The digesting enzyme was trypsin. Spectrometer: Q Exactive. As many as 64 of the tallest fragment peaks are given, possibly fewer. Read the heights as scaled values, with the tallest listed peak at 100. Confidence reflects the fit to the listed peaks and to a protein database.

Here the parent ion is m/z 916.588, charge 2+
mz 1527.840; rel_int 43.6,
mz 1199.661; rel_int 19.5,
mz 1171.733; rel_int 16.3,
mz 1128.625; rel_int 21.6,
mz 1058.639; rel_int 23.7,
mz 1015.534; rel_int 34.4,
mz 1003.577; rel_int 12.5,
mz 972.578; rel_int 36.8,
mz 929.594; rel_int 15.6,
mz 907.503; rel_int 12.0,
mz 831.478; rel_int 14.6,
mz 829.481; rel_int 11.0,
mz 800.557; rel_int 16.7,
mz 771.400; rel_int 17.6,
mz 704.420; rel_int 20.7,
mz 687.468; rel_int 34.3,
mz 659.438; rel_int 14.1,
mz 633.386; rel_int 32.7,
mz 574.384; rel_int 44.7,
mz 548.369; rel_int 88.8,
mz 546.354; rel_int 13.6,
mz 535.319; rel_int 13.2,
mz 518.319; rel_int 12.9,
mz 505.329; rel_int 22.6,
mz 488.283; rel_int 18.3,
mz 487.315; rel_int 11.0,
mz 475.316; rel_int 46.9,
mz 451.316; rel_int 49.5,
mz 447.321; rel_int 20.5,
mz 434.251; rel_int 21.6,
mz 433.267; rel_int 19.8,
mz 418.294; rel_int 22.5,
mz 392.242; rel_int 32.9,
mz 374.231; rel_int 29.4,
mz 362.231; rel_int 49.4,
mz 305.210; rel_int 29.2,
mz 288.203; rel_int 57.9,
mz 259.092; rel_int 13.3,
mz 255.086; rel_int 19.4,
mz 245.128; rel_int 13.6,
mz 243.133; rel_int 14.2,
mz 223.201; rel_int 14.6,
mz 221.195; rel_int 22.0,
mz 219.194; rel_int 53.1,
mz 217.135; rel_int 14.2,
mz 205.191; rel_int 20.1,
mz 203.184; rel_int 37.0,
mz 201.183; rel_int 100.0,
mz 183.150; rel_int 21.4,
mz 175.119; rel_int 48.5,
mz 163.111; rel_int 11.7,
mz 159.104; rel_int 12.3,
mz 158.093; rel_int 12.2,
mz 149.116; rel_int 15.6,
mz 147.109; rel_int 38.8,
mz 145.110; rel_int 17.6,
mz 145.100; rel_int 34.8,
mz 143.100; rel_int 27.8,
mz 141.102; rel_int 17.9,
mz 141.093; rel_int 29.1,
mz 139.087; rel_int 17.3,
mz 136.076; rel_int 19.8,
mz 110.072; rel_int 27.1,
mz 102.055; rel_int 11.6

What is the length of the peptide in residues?
It contains 11 residues.

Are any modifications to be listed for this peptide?
Yes, report an iTRAQ 8-plex tag on the N-terminus and an iTRAQ 8-plex tag on K11.

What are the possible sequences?
* [+304.2054]-GIVLLEELLPK[+304.2054]	0.99

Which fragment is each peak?
548.369 is y2, 451.316 is y1, 362.231 is b1, 475.316 is b2, 574.384 is b3, 687.468 is b4, 305.210 is whole tag, 1058.639 is b7, 447.321 is a2, 800.557 is b5, 929.594 is b6, 102.055 is imm(E)

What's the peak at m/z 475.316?
What appears at m/z 475.316 is b2, namely the first 2 residues (GI), charge 1+.

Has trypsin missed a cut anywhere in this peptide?
Zero missed sites.

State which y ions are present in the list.
y1 and y2.

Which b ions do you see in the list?
b1, b2, b3, b4, b5, b6 and b7.